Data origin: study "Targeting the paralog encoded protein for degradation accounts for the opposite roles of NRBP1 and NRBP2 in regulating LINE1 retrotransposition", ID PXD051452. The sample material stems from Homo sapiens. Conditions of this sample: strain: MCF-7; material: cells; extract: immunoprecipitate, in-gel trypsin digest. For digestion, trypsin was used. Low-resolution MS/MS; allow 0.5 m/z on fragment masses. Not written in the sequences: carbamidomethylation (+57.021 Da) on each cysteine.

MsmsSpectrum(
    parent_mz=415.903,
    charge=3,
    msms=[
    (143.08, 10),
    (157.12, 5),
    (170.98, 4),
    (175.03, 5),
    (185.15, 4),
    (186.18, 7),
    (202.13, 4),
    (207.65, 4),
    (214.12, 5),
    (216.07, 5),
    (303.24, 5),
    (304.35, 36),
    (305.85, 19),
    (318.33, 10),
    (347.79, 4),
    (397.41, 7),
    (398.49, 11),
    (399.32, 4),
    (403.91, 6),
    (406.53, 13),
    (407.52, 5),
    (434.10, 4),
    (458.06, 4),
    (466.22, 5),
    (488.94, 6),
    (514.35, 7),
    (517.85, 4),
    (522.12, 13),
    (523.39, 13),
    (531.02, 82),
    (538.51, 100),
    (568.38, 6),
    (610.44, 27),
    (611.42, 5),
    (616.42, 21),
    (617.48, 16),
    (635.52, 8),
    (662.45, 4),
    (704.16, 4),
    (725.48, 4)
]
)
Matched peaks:
175.03  y1
488.94  y9^2+
538.51  y10^2+
170.98  b2
157.12  y1-H2O
143.08  a2
Match: GIVEFASKPAAR (80%)
Measured neutral mass: 1244.687 Da